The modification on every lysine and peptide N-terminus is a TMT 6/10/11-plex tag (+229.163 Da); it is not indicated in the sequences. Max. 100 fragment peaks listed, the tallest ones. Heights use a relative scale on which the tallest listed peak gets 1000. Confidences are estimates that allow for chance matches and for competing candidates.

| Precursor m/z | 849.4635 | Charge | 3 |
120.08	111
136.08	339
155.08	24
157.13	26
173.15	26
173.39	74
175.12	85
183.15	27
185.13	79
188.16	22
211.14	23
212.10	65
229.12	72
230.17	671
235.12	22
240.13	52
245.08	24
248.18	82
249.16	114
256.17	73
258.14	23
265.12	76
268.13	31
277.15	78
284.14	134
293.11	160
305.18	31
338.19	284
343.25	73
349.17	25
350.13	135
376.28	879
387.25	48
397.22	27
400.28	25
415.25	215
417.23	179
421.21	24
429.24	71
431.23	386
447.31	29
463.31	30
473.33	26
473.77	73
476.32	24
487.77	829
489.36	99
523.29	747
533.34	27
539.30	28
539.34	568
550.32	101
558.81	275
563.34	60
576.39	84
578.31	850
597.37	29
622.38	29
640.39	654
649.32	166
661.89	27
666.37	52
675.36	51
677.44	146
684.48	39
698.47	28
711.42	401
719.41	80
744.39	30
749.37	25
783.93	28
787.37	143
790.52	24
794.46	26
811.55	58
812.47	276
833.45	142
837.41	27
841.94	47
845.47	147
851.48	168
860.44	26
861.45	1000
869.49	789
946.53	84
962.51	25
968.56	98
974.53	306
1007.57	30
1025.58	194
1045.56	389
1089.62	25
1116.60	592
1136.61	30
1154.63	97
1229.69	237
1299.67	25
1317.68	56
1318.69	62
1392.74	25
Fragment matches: {"136.08": "imm. Y", "157.13": "internal-LA-CO", "185.13": "internal-LA", "230.17": "cleaved tag", "240.13": "internal-VGT-H2O", "249.16": "internal-LY-CO", "256.17": "internal-LAA", "258.14": "internal-VGT", "265.12": "internal-TY", "277.15": "internal-LY", "284.14": "internal-PW", "293.11": "internal-YE", "350.13": "internal-YEG", "376.28": "y1", "387.25": "a2", "397.22": "internal-PWL", "415.25": "b2", "539.30": "internal-PWLAA", "539.34": "y2", "550.32": "a3", "578.31": "b3", "622.38": "y3-H2O", "640.39": "y3", "675.36": "b4", "711.42": "y4", "794.46": "y5-H2O", "812.47": "y5", "833.45": "a5", "851.48": "y6-H2O", "861.45": "b5", "869.49": "y6", "946.53": "a6", "968.56": "y7", "974.53": "b6", "1007.57": "y8-H2O", "1025.58": "y8", "1045.56": "b7", "1116.60": "b8", "1136.61": "y9-H2O", "1154.63": "y9", "1229.69": "b9", "1299.67": "y10-H2O", "1317.68": "y10", "1318.69": "y10 iso1", "1392.74": "b10"}
Matches:
#1 GQYPWLAALYEGVGTATYK (confidence 99%)
Modified residues: only the fixed ones | Molecular formula: C115[13C]8H182N24[15N]2O32 | Calculated monoisotopic mass: 2545.3623 Da | Backbone bonds with an ion: 17 of 18 | Neutral mass: 2545.369 Da | Residues the ladder does not order: G1-Q2

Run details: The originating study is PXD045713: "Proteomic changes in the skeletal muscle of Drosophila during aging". The material is from Drosophila melanogaster. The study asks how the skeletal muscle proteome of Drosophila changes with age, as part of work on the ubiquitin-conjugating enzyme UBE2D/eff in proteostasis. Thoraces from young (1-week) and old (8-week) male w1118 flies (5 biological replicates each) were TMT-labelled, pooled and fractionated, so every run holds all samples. The protease used was trypsin. Fragmentation was carried out by HCD, with Orbitrap Fusion as the instrument.